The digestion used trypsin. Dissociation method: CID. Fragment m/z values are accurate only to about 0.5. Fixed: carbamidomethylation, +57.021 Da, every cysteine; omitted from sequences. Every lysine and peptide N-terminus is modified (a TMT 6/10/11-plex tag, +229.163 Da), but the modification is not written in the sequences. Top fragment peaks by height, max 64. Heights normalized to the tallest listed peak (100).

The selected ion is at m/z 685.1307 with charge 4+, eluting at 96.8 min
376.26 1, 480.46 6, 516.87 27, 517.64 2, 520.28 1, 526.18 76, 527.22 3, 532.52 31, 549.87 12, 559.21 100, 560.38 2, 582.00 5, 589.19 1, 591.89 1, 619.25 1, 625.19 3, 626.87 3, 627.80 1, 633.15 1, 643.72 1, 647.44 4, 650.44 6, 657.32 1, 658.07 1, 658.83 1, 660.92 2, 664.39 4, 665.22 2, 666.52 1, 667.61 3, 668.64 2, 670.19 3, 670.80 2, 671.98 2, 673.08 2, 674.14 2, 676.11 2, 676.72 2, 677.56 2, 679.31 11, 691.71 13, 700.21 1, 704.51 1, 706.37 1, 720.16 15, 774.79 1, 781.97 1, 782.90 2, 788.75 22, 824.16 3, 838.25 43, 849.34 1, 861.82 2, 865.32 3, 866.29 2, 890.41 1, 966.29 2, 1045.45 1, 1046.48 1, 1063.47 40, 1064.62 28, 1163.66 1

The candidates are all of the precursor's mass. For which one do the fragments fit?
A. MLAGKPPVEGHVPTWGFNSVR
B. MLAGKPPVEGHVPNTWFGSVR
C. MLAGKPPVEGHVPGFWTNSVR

Answer: A (MLAGKPPVEGHVPTWGFNSVR). Matched b and y fragment ions: 18 for A, 16 for B and 15 for C.

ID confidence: confident
Matched peaks: 559.21 = b12+++, 526.18 = b11+++, 838.25 = b12++, 1063.47 = y9, 532.52 = y9++, 1064.62 = y9 isotope, 788.75 = b11++, 720.16 = b10++, 691.71 = b9++, 679.31 = y6, 480.46 = b5++, 650.44 = y11++, 582.00 = y10++, 865.32 = y7, 626.87 = b8++, 866.29 = y7 isotope